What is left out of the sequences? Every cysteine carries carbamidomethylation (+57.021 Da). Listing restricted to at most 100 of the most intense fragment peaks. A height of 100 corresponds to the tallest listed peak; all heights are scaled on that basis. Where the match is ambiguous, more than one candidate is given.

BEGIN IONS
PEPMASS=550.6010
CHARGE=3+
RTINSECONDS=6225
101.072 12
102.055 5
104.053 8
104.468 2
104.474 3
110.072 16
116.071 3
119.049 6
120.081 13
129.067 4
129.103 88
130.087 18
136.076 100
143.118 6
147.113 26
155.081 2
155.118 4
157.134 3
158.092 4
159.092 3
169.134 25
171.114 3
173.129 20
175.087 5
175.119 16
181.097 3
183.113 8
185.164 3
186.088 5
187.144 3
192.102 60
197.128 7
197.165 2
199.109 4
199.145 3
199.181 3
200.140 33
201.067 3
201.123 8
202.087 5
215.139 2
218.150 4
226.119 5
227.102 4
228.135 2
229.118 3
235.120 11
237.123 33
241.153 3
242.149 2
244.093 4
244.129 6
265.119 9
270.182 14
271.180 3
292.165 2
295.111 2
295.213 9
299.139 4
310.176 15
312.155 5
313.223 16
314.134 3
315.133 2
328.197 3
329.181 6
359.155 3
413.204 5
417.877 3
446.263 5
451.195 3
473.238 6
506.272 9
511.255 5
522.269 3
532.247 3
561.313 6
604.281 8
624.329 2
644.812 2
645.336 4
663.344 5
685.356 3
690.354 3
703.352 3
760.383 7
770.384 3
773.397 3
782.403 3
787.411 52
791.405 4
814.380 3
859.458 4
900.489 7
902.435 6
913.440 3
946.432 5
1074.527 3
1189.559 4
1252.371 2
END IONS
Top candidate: YTPVDKDQVMYYK - 0.99
Modifications: none | Monoisotopic mass: 1648.7807 Da | Precursor mass error: +0.3 ppm | Share of listed intensity explained: 40% | Order not fixed by the main ion series: Y1-T2, D7-Q8
Fragment annotation:
101.072,imm Q
104.053,imm M
129.103,y1-H2O+
130.087,y1-NH3+
136.076,imm Y
147.113,y1+
237.123,y3++
265.119,b2+
292.165,y2-H2O+
310.176,y2+
312.155,int(PVD)
359.155,int(DKD)
413.204,int(TPVD)
473.238,y3+
604.281,y4+
644.812,y10++
703.352,y5+
814.380,y6-NH3+
946.432,y7+
1074.527,y8+
1189.559,y9+
Probably co-isolated: AKIPESWLR (2+, m/z 550.32): y1+ 175.119, b2+ 200.140, b3+ 313.223, y4+ 561.313, y5+ 690.354, y6+ 787.411, y7+ 900.489

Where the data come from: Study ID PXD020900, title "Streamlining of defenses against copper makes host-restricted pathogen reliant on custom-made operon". This one is from Bordetella bronchiseptica. Conditions of this sample: material: cells; medium: Stainer-Scholte medium. The peptides come from proteins digested with trypsin. The peptides were measured on Q Exactive.